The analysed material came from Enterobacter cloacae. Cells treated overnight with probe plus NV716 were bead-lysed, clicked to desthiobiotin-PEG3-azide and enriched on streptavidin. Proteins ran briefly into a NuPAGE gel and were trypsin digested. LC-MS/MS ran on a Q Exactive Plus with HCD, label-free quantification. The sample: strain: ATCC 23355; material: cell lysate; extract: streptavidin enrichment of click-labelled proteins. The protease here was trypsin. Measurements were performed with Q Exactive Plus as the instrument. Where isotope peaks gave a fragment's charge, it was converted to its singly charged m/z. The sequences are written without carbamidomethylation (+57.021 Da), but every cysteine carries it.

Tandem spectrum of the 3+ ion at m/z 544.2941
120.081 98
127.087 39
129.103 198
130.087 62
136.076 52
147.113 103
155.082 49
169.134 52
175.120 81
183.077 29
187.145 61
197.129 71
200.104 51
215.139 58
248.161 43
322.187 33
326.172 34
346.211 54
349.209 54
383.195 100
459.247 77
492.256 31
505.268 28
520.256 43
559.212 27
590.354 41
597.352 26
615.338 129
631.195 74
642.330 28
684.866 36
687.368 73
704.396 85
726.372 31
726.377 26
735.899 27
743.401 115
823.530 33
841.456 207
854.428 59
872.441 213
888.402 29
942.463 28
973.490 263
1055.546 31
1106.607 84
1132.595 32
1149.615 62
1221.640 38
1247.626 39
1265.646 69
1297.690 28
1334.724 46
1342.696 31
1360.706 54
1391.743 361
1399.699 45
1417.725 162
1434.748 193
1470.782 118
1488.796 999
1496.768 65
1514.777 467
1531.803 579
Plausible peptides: unassigned
Observed mass: 1629.860 Da